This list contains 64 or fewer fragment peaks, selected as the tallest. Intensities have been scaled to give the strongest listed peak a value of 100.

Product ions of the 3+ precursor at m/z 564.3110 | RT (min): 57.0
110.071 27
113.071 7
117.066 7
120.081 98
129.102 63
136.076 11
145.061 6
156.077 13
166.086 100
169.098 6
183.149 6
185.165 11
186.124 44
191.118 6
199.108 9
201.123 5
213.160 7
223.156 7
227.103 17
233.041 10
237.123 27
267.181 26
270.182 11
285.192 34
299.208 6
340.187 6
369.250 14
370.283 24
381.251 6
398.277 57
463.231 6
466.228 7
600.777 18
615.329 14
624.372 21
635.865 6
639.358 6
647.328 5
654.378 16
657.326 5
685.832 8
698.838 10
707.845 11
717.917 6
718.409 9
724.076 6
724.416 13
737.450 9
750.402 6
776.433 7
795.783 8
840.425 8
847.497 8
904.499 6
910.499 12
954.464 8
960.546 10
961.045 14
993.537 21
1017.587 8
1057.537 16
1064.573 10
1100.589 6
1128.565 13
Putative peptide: GKVIPELNGKLTGM[+15.9949]AF (prob. 0.50); or GKVLPELNGKLTGM[+15.9949]AF (prob. 0.50)
Fragment matches under the best match: 166.086 y1, 237.123 y2, 840.425 y8, 954.464 y9, 647.328 y12 2+, 186.124 b2, 285.192 b3, 398.277 b4, 624.372 b6, 737.450 b7, 654.378 b13 2+, 776.433 y8-CH4SO, 615.329 y12-CH4SO 2+, 169.098 b2-NH3, 267.181 b3-H2O, 381.251 b4-NH3, 370.283 a4, 185.165 int. VI-CO, 199.108 int. PE-CO, 213.160 int. VI, 227.103 int. PE, 299.208 int. GKL, 340.187 int. IPE, 120.081 imm(F)

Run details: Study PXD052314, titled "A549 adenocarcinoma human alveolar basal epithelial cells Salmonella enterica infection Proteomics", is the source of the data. Species listed for the study: Escherichia coli and Homo sapiens. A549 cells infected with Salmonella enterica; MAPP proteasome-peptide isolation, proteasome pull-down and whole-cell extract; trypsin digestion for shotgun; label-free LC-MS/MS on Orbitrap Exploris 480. Experimental condition: strain: A549; material: cells. The samples were not digested with a protease. Precursors were fragmented using HCD; instrument: Orbitrap Exploris 480.